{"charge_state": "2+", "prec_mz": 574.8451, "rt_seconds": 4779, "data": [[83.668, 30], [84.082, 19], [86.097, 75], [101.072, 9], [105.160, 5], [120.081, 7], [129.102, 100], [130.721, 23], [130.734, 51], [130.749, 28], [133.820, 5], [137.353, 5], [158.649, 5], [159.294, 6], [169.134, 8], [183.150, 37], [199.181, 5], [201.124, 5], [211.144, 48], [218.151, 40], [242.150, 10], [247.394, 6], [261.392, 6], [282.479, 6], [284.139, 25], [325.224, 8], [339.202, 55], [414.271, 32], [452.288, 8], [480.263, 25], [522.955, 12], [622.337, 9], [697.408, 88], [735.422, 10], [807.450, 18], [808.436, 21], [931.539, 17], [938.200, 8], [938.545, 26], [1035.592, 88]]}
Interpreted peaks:
y2: 218.151
y4: 414.271
y6: 697.408
y8: 938.545
y9: 1035.592
b2: 211.144
b4: 452.288
b6: 735.422
b8: 931.539
y2-NH3: 201.124
y7-NH3: 808.436
a2: 183.150
internal IQ: 242.150
internal PW: 284.139
internal PVK: 325.224
internal PIQ: 339.202
internal PWPV: 480.263
internal PIQPW: 622.337
immonium K-NH3: 84.082
immonium L/I: 86.097
immonium Q: 101.072
Ranked matches: {"IPIQPWPVKA": "almost certain"}
Formula: C57H89N13O12
Error: +0.2 ppm
Explained intensity: 66%
Protein's organism: Homo sapiens
Precursor neutral mass: 1147.676 Da
Residues whose order the peaks leave open: I3-Q4, P5-W6, P7-V8, K9-A10

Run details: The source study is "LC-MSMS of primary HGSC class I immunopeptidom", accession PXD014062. Sample species: Homo sapiens. Tumor homogenized in CHAPS lysis buffer; MHC class I peptides immunoprecipitated with W6/32 antibody beads, dried; nano-LC C18 56-min gradient on Q Exactive HF, data-dependent top-20 MS/MS. Data were acquired on peptides that had not been treated with a protease. Mass spectrometer: Q Exactive HF.